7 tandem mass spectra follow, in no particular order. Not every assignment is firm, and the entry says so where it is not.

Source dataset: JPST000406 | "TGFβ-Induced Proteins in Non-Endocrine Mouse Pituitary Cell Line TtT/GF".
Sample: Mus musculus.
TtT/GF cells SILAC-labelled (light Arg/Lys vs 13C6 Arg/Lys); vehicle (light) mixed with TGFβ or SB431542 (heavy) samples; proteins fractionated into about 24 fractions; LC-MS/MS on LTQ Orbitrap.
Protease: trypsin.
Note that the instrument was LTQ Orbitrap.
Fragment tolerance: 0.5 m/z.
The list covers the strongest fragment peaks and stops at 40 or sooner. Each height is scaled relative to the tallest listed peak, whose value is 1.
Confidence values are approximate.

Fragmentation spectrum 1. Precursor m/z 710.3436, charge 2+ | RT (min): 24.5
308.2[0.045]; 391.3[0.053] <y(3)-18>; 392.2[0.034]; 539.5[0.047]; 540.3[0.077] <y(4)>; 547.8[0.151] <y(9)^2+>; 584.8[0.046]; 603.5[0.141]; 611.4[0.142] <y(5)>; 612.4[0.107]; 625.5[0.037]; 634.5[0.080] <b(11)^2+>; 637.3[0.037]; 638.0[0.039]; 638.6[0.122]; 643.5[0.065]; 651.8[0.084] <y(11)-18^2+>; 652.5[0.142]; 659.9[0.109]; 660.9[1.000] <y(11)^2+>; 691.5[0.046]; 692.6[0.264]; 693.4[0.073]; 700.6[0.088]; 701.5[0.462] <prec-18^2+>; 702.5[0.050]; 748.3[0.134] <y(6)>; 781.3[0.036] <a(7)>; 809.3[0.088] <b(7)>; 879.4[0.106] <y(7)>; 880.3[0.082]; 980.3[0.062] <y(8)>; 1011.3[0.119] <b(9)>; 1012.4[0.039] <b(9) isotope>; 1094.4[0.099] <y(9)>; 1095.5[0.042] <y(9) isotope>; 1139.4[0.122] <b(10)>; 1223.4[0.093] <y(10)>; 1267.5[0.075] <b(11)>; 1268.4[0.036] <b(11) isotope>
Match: VPENTMHAMQQK[Label:13C(6)]
Assignment confidence: very strong, 99%
Modified residues: a heavy SILAC label on K12
Formula: C52[13C]6H96N18O19S2
Theoretical neutral mass: 1418.6742 Da
Intensity explained: 66%
Cleavages seen: 11 of 11
Protein: Alpha-actinin-1 (Actn1, Q7TPR4)

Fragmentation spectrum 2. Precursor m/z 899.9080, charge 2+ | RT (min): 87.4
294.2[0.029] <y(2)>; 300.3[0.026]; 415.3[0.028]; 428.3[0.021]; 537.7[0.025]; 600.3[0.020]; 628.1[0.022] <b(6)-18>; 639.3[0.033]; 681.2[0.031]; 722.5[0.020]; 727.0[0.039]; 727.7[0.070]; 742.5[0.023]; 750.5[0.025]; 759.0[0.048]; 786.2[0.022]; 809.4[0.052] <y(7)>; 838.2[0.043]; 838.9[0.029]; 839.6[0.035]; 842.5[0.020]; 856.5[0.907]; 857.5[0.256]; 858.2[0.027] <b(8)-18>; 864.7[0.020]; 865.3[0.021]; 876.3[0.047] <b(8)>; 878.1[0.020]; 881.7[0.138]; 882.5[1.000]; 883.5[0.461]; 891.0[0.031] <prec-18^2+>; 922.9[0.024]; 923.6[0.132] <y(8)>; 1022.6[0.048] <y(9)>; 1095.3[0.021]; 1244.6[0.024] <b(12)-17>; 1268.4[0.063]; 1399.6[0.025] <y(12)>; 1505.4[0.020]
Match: EAAQMDMVNDGVEDLR[Label:13C(6)]
Assignment confidence: strong, 90%
Modified residues: a heavy SILAC label on R16
Formula: C65[13C]6H117N21O29S2
Theoretical neutral mass: 1797.7969 Da
Intensity explained: 11%
Cleavages seen: 5 of 15
Protein: Glutathione S-transferase P 1 (Gstp1, P19157)

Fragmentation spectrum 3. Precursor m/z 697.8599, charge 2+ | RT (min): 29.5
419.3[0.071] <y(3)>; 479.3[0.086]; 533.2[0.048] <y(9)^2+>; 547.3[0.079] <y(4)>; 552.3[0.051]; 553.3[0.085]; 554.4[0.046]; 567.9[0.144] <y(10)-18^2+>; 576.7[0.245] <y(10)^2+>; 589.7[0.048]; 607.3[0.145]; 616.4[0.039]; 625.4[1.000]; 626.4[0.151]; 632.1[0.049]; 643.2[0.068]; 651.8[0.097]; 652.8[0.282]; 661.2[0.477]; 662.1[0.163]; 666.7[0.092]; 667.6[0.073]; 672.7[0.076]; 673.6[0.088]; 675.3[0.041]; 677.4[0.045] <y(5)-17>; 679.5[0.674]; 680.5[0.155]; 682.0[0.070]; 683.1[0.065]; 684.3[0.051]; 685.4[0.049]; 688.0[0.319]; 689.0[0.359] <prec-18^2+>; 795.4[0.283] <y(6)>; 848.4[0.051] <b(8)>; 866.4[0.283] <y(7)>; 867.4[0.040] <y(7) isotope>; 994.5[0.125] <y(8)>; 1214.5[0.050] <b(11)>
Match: LESAQATFQTHR[Label:13C(6)]
Assignment confidence: very strong, 99%
Modified residues: a heavy SILAC label on R12
Formula: C53[13C]6H93N19O20
Theoretical neutral mass: 1393.7046 Da
Intensity explained: 29%
Cleavages seen: 8 of 11
Protein: Arfaptin-2 (Arfip2, Q8K221)

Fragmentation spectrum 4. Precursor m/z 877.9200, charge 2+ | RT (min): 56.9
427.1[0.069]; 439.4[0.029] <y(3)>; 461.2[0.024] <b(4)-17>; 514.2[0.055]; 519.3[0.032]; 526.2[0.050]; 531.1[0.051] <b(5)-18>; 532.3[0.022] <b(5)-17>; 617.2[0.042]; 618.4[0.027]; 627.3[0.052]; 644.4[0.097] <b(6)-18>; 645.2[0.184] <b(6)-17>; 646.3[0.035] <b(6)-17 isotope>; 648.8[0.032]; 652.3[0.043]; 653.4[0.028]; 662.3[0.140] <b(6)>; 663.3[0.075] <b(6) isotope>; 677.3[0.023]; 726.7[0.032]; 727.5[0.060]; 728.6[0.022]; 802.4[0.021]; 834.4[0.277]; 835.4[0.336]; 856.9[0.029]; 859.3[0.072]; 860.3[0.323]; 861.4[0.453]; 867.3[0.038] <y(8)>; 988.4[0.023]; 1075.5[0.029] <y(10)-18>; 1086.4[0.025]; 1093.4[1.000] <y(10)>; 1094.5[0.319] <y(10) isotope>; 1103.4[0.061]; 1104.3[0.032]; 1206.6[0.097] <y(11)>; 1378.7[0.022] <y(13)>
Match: DNFTAIPEGTNGVEER[Label:13C(6)]
Assignment confidence: strong, 90%
Modified residues: a heavy SILAC label on R16
Formula: C67[13C]6H113N21O29
Theoretical neutral mass: 1753.8214 Da
Intensity explained: 49%
Cleavages seen: 5 of 15
Protein: Dihydropyrimidinase-related protein 3 (Dpysl3, Q62188)

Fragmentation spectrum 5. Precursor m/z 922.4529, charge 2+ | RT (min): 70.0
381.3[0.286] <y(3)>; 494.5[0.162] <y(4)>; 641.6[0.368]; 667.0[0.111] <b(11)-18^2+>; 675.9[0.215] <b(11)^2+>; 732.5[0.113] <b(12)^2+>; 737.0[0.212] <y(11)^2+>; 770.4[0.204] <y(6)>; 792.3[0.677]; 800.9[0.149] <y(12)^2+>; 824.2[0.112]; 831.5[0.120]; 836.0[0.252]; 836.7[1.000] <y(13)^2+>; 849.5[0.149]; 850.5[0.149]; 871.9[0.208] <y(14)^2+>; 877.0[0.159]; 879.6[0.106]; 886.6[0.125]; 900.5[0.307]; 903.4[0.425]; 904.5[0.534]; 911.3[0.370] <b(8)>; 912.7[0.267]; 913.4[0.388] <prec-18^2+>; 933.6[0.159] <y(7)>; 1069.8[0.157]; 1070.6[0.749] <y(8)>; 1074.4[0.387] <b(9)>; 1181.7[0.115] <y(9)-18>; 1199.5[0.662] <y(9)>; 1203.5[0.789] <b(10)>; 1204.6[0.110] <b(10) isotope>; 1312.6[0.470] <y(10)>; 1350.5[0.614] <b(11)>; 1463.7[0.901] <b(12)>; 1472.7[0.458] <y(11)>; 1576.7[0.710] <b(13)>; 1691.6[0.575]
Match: TAAQC[Carbamidomethyl]LEHYEFLLDK[Label:13C(6)]
Assignment confidence: very strong, 99%
Modified residues: carbamidomethylation on C5 and a heavy SILAC label on K15
Formula: C76[13C]6H124N20O26S
Theoretical neutral mass: 1842.8918 Da
Intensity explained: 68%
Cleavages seen: 13 of 14

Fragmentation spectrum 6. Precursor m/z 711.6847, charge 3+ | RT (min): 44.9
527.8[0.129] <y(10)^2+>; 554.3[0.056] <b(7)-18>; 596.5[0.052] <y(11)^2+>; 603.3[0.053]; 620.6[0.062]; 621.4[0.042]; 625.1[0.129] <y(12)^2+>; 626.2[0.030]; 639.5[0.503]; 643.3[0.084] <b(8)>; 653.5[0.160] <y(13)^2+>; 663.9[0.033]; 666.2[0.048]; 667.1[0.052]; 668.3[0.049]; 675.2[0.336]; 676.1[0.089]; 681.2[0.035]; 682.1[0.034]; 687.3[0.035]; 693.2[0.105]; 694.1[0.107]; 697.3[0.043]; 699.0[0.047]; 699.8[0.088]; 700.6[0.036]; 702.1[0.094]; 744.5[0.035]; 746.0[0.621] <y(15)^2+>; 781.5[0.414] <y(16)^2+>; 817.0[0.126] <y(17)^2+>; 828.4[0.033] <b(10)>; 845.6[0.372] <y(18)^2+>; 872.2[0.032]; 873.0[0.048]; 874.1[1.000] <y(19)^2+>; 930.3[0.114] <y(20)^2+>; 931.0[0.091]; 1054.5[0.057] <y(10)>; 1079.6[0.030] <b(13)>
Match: GSELGGAAGQGGHPPGYTSLASR[Label:13C(6)]
Assignment confidence: very strong, 99%
Modified residues: a heavy SILAC label on R23
Formula: C83[13C]6H139N29O32
Theoretical neutral mass: 2132.0342 Da
Intensity explained: 61%
Cleavages seen: 10 of 22
Protein: EMILIN-1 (Emilin1, Q99K41)

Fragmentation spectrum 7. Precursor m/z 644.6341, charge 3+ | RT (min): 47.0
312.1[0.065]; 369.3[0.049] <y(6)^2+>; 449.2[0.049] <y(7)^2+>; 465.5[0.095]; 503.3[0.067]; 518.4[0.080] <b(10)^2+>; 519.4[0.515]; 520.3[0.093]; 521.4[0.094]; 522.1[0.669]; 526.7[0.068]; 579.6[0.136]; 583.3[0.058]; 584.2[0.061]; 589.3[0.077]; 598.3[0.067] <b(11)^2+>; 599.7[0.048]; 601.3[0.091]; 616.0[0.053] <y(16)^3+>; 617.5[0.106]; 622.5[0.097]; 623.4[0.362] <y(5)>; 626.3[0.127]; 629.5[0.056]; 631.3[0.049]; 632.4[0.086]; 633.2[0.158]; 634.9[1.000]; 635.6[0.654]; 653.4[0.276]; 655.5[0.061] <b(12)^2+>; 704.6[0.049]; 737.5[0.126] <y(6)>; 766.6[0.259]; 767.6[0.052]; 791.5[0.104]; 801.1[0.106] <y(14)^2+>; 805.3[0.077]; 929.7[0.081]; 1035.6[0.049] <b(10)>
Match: SPFPVHVAEAC[Carbamidomethyl]NPNAC[Carbamidomethyl]R[Label:13C(6)]
Assignment confidence: weak, 55%